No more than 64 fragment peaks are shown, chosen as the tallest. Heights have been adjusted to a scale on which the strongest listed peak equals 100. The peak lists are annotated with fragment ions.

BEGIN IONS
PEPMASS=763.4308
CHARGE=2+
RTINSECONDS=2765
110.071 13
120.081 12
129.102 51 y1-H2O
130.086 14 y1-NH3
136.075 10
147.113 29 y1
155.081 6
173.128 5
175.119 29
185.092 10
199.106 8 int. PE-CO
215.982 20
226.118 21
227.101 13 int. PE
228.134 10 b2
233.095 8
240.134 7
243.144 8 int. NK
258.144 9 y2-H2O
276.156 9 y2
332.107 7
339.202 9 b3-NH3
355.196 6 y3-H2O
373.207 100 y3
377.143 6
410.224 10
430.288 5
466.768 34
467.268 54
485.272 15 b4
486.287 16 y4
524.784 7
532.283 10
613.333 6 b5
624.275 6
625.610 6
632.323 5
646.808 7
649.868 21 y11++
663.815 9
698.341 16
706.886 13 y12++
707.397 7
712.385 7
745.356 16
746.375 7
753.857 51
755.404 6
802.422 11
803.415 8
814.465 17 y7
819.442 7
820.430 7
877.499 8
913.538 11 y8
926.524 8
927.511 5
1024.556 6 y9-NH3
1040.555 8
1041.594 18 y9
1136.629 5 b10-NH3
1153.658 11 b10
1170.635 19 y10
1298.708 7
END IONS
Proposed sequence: INKEQVSQLLPEK
Est. probability: 99%
PTMs: none
Calculated monoisotopic mass: 1524.8512 Da
Precursor error: -2.7 ppm
Intensity explained: 47%
Bond coverage: 10 of 12
From protein: Deoxynucleoside triphosphate triphosphohydrolase SAMHD1 (Samhd1, Q60710)
Position in protein: 574-586
Precursor neutral mass: 1524.847 Da
Residues the ladder does not order: S7-L9

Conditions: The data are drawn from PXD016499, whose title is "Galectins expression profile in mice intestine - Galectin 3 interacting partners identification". Derived from Mus musculus. Sample conditions: strain: C57BL/6; material: jejunum enterocytes. The proteins had been digested by trypsin. Which fragmentation method? HCD.